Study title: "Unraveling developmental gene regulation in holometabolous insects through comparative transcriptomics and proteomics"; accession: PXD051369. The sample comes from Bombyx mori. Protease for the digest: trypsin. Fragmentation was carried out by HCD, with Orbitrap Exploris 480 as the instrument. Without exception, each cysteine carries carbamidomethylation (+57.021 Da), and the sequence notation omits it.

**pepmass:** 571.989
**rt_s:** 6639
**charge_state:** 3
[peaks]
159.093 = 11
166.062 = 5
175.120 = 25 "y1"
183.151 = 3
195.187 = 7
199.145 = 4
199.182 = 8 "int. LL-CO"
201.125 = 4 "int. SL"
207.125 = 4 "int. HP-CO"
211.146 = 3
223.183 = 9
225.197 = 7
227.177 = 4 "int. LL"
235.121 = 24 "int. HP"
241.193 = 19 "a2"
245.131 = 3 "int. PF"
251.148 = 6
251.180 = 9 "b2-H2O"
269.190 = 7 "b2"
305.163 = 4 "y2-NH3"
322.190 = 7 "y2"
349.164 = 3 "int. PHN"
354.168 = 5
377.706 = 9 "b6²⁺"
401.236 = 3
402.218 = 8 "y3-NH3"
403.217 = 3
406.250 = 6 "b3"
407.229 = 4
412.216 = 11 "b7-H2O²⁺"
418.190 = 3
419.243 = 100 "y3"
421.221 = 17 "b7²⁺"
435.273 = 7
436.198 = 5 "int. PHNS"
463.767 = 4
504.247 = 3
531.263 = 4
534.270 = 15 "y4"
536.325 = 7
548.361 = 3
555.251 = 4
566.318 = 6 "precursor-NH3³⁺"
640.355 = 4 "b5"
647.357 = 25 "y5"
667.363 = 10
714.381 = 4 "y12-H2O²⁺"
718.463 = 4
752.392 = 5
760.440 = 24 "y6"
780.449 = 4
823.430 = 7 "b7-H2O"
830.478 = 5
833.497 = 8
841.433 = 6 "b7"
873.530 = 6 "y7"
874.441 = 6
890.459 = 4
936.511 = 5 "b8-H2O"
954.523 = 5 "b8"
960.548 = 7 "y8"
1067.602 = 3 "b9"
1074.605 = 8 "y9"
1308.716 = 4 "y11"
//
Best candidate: [Acetyl]-ILHPHNSLLLDPFR
Probability correct: 90%
Mods: acetylation on the N-terminus
Chemical formula: C80H124N22O20
Calculated monoisotopic mass: 1712.9362 Da
Bonds covered: 11 of 13
Protein match: Serine protease nudel (692672, A0A8R2C6P3)
Protein positions: 1962-1975
Protein's organism: Bombyx mori
Measured neutral mass: 1712.945 Da
Order not shown by the fragments: I1-L2, P4-H5